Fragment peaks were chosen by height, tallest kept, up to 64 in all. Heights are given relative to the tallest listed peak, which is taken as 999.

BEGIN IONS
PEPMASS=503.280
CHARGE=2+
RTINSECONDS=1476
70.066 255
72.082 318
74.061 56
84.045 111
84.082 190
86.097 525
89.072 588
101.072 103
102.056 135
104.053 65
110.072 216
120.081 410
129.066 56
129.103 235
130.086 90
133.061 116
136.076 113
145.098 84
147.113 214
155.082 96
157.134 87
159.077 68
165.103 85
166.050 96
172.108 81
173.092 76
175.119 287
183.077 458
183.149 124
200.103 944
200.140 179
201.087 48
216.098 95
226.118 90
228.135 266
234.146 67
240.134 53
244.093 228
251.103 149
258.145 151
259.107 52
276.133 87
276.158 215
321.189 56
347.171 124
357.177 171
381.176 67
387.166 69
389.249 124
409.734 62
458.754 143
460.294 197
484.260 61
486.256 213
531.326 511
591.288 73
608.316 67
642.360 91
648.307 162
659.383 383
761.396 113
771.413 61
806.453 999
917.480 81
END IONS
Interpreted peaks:
175.119 → y1+
389.249 → y3+
460.294 → y4+
531.326 → y5+
659.383 → y6+
806.453 → y7+
200.103 → b2+
347.171 → b3+
642.360 → y6-NH3+
321.189 → y6-H2O++
917.480 → y8-NH3+
458.754 → y8-H2O++
183.077 → b2-NH3+
172.108 → a2+
276.133 → int(QF)
74.061 → immonium T
84.045 → immonium Q-NH3
86.097 → immonium L/I
101.072 → immonium Q
120.081 → immonium F
Shortlist:
* AQFQAALTR (prob. 99%)
Molecular formula: C44H72N14O13
Protein match: Alpha-1,4 glucan phosphorylase (malP, A0A6L9JPW3)
Protein's organism: Photorhabdus laumondii
Residues the ladder does not order: A1-Q2, L7-T8

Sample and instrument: The sample material stems from Photorhabdus laumondii. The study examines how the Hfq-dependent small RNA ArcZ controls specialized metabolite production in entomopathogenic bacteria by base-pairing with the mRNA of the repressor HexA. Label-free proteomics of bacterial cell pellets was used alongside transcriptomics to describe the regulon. The digesting enzyme was trypsin. The peptides were measured on Q Exactive.